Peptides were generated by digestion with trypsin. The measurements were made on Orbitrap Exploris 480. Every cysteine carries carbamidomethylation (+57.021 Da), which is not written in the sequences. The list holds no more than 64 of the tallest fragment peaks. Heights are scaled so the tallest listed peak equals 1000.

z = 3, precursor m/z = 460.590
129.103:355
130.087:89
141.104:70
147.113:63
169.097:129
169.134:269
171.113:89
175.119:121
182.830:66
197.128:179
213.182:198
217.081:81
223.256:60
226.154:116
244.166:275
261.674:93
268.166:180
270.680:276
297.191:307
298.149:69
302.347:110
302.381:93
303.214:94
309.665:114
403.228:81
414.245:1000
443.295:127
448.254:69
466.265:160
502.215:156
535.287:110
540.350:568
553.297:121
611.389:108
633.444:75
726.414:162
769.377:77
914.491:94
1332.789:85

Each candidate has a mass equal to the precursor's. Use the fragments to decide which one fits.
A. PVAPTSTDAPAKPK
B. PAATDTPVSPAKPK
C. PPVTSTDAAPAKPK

A, which is PVAPTSTDAPAKPK. b and y ions with a match: 13 for A, 6 for B and 7 for C.

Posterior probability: 99%
Interpreted peaks:
ion	m/z
y1-H2O	129.103
y1-NH3	130.087
int(AP-CO)	141.104
y1	147.113
int(AP)	169.097
a2	169.134
int(VA)	171.113
b2	197.128
int(TD)	217.081
y2-H2O	226.154
y2	244.166
b3	268.166
y5^2	270.680
int(PAK)	297.191
y4	443.295
b5-H2O	448.254
b5	466.265
int(PTSTD)	502.215
b6-H2O	535.287
y5	540.350
b6	553.297
y6	611.389
y7	726.414
b8	769.377
y9	914.491